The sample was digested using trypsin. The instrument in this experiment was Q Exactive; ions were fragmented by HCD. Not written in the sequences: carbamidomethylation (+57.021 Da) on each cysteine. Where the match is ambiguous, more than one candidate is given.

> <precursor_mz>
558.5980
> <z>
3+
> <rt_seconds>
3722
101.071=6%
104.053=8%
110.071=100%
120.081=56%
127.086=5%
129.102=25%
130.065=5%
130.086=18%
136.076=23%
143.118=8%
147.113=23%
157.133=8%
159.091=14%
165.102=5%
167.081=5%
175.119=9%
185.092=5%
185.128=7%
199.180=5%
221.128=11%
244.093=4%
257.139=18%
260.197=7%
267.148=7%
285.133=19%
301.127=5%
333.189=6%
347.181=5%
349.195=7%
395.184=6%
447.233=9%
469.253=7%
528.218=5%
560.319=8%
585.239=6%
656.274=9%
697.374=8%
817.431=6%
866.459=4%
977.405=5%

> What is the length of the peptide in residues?
Residue count: 14.

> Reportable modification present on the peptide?
No, nothing to report.

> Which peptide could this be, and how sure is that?
HFQDGAASYHINWK, probability 99%

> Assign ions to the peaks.
y1+ = 147.113, y2+ = 333.189, y3+ = 447.233, y4+ = 560.319, y5+ = 697.374, y5++ = 349.195, b2+ = 285.133, b4+ = 528.218, b5+ = 585.239, b6+ = 656.274, b9+ = 977.405, y1-H2O+ = 129.102, y1-NH3+ = 130.086, b3-H2O+ = 395.184, a2+ = 257.139, int. QD = 244.093, int. YH = 301.127, Q immonium = 101.071, H immonium = 110.071, F immonium = 120.081, Y immonium = 136.076, W immonium = 159.091

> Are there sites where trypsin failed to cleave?
The peptide contains none.